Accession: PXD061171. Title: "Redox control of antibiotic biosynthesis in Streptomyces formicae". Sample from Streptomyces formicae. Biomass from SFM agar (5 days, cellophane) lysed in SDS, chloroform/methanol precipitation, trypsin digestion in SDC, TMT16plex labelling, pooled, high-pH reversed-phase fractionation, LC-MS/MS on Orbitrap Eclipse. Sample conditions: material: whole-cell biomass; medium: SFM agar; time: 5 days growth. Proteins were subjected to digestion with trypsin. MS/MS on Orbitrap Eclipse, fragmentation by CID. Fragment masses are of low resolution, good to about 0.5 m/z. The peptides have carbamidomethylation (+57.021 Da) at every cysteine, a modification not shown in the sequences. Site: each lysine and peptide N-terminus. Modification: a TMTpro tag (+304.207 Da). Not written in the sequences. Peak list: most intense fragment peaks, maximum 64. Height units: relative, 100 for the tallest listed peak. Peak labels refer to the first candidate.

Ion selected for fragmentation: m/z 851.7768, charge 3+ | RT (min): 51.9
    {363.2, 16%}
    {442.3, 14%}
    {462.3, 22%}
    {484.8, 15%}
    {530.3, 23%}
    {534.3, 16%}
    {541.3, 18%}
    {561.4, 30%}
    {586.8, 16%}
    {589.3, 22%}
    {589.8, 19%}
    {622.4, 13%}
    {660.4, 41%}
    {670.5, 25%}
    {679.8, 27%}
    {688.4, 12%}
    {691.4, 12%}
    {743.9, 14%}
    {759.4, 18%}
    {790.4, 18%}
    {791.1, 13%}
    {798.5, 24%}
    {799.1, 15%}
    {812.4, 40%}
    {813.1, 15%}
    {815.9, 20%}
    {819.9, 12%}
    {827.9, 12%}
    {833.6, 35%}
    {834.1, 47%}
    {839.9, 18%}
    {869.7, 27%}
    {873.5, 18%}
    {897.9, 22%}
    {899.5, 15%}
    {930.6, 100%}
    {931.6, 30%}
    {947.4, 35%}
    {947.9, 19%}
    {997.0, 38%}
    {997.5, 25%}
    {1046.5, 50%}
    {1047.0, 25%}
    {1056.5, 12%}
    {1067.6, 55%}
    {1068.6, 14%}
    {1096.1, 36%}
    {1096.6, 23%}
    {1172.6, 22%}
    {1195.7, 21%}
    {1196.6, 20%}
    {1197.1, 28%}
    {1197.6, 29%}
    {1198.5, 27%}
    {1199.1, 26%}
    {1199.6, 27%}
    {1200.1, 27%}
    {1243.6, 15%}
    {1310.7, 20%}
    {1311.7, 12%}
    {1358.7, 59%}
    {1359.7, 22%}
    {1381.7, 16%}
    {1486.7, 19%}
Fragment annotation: y3 363.2, b1 442.3, y4 462.3, b6²⁺ 530.3, y10²⁺ 534.3, b2 541.3, y5 561.4, b7²⁺ 586.8, b8²⁺ 622.4, y6 660.4, b3 670.5, b9²⁺ 679.8, y13²⁺ 691.4, b10²⁺ 743.9, y7 759.4, b11²⁺ 812.4, y15²⁺ 827.9, y8 873.5, b13²⁺ 897.9, b5 899.5, y9 930.6, y9 isotope 931.6, b14²⁺ 947.4, b15²⁺ 997.0, b16²⁺ 1046.5, y19²⁺ 1056.5, y10 1067.6, y10 isotope 1068.6, b17²⁺ 1096.1, b7 1172.6, y11 1195.7, b8 1243.6, y12 1310.7, y12 isotope 1311.7, b9 1358.7, b9 isotope 1359.7, y13 1381.7, b10 1486.7
Possible sequences:
- HVETQCLADQHGNVVVVSTR, 0.99
Explained intensity: 63%
Bond coverage: 16 of 19
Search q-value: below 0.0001
Protein's organism: Streptomyces formicae
Precursor neutral mass: 2552.309 Da